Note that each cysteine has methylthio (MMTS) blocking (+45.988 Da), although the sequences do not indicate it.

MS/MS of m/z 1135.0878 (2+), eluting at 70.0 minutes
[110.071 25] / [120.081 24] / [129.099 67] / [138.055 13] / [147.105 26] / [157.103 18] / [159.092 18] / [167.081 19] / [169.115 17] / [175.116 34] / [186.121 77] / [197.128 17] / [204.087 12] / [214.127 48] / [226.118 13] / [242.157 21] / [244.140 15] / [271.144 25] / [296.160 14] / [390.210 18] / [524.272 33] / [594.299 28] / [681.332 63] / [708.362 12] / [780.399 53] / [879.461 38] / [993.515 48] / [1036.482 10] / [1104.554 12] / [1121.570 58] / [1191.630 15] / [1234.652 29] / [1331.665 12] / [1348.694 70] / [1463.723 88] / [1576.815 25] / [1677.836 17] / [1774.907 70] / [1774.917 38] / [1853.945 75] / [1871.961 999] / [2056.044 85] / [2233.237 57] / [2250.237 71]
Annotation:
  175.116 y1 +R
  390.210 y3 +SQ
  594.299 y5 +GF
  681.332 y6 +S
  780.399 y7 +V
  879.461 y8 +V
  993.515 y9 +N
  1121.570 y10 +Q
  1234.652 y11 +L
  1348.694 y12 +N
  1463.723 y13 +N[Deamidated]
  1576.815 y14 +I
  1774.907 y16 +PT
  1871.961 y17 +P
  2056.044 y19 +PS
  1331.665 y12-NH3
  1853.945 y17-H2O
  186.121 a2
  197.128 int. VP
  296.160 int. PPT
  524.272 int. PPTIN[Deamidated]
  120.081 F immonium
What it could be: {"NVPSPPTIN[Deamidated]NLQNVVSGFSQR": "confident, 98%"}
Modified residues: deamidation on N9 | Chemical formula: C98H157N29O33 | Precursor error: +4.9 ppm | Explained intensity: 78% | Bond coverage: 15 of 20 | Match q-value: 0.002 | Source protein: Plasma kallikrein (EOD39_18192, A0A444V1E0)

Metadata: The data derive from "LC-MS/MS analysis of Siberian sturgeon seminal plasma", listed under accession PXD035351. Sample: Acipenser baerii. Recorded for this sample: material: seminal plasma; treatment: LH-RH injection. Cleaved with trypsin. Data acquired on Orbitrap Exploris 480.